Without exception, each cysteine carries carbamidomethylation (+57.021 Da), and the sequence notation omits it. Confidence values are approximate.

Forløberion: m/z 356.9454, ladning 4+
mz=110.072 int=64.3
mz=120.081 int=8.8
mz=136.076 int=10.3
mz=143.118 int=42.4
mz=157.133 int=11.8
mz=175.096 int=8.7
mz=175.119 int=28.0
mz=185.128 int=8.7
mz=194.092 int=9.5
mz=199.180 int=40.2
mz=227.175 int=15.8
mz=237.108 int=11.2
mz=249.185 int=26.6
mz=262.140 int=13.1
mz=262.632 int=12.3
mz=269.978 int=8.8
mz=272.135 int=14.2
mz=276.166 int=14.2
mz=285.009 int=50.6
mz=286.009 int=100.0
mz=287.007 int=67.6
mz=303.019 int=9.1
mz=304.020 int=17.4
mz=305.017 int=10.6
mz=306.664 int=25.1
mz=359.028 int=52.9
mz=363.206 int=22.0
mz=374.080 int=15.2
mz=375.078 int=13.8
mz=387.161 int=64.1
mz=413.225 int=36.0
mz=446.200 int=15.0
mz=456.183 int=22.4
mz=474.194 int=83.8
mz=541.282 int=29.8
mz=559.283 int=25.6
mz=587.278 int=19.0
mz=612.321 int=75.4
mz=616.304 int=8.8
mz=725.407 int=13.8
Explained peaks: {"y1 +R": 175.119, "y2 +T": 276.166, "y3 +H": 413.225, "y4 +Q": 541.282, "y5 +A": 612.321, "y5^2": 306.664, "y6 +L": 725.407, "y6^2": 363.206, "b2 +RD": 272.135, "b3 +D": 387.161, "b4 +S": 474.194, "b5 +I": 587.278, "y4-H2O^2": 262.140, "y4-NH3^2": 262.632, "b4-H2O": 456.183, "a4": 446.200, "a5": 559.283, "internal LA-CO": 157.133, "internal LA": 185.128, "internal IL-CO": 199.180, "internal IL": 227.175, "H immonium": 110.072}
Proposed peptide: RDDSILLAQHTR (confidence 0.99)
Monoisotopic mass: 1423.7532 Da | Mass error: -0.5 ppm | Matched intensity: 58% | Neutral mass: 1423.752 Da | Order not fixed by the main ion series: R1-D2

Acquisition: enzyme=trypsin. How were the spectra acquired? On Q Exactive HF, using HCD.